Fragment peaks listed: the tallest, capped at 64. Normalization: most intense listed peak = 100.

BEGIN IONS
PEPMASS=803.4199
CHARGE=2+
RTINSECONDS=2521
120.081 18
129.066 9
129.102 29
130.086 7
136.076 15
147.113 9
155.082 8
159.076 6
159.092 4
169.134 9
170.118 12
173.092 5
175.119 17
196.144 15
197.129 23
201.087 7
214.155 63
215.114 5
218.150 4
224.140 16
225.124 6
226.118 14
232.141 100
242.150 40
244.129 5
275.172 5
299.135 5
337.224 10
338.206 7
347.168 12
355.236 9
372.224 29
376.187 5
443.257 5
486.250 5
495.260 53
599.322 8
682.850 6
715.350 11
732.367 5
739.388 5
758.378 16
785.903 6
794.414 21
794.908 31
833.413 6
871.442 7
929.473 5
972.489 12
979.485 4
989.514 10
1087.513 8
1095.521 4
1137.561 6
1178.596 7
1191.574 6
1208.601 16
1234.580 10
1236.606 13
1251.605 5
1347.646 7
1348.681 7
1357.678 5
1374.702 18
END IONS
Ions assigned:
175.119 y1
232.141 y2
347.168 y3
989.514 y9
495.260 y9^2
1251.605 y11
682.850 y12^2
739.388 y13^2
242.150 b2
355.236 b3
1374.702 b12
215.114 y2-NH3
715.350 y6-NH3
871.442 y8-NH3
972.489 y9-NH3
1087.513 y10-NH3
1234.580 y11-NH3
224.140 b2-H2O
225.124 b2-NH3
337.224 b3-H2O
338.206 b3-NH3
599.322 b5-H2O
758.378 b7-NH3
1357.678 b12-NH3
214.155 a2
794.414 prec-H2O^2
794.908 prec-NH3^2
159.076 int. TG
376.187 int. IFD
120.081 imm. F
Peptide call: QIIFDTGVTQRDGR
Confidence in the match: 0.99
Lower-ranked matches: nothing close
Modifications: none
Chemical formula: C68H112N22O23
Share of listed intensity explained: 63%
Cleavages seen: 7 of 13
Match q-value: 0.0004
Protein match: Multicopper oxidase abr1 (abr1, Q4WZB4)
Residues: 347-360
Precursor neutral mass: 1604.825 Da
Stretches of unproven order: F4-D5, T6-R11

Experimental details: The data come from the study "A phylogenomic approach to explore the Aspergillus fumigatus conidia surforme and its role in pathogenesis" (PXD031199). Trypsin shaving of 1e9 conidia for 5 min at 37 C, filtered, acidified, dried; nanoLC (C18, 90 min gradient) on Q Exactive HF, Top15 DDA, positive mode. Experimental condition: material: conidial surface peptides (trypsin shaving); medium: potato dextrose agar. Enzymatic digestion was performed using trypsin. The mass spectrometer used for acquisition was Q Exactive HF.